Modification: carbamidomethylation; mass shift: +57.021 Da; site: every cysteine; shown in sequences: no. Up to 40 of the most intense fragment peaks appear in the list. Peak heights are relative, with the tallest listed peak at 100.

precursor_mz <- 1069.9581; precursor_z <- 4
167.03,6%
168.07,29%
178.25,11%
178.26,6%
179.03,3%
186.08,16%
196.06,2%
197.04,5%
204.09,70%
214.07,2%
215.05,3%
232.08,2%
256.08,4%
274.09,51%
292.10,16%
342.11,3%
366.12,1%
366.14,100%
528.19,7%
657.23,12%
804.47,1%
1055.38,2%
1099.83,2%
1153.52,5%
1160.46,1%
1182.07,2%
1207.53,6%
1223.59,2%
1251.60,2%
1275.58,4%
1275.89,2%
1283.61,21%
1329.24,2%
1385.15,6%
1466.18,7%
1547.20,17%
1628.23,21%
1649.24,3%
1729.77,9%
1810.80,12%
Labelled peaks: no ion series assigned
Interpretation: no reliable match

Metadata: The sample was taken from Homo sapiens. Proteins were cut into peptides with trypsin. Instrument: Orbitrap Fusion Lumos, HCD.